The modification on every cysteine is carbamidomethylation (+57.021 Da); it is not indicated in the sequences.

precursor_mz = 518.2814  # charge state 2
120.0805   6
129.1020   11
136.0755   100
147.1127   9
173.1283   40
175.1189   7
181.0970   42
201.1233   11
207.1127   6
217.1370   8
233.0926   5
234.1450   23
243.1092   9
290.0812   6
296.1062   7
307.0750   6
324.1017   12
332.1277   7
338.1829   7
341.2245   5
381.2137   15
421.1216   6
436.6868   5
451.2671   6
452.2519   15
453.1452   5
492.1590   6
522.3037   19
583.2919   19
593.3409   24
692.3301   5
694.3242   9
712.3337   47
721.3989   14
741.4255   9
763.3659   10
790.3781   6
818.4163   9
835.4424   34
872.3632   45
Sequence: SLNQAALYR, almost certain, 99%
Mods: none
Elemental formula: C45H74N14O14
Calculated monoisotopic mass: 1034.5509 Da
Precursor mass error: -2.6 ppm
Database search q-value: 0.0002
From protein: Peroxisomal multifunctional enzyme type 2 (HSD17B4, P51659)
Residues: 498-506
Protein's organism: Homo sapiens
Marked peaks: 136.08 -> imm(Y), 173.13 -> a2, 175.12 -> y1, 201.12 -> b2, 243.11 -> int. NQ, 338.18 -> y2, 451.27 -> y3, 522.30 -> y4, 593.34 -> y5, 721.40 -> y6, 818.42 -> y7-NH3, 835.44 -> y7

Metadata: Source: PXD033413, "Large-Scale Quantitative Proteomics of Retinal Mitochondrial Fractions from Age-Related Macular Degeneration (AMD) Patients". Biological source: Homo sapiens. Conditions of this sample: material: retinal pigment epithelium, organelle-enriched fraction; clinical group: early AMD (Minnesota Grading System stage 2). Enzyme: trypsin. The measurements were made on Orbitrap Fusion Lumos.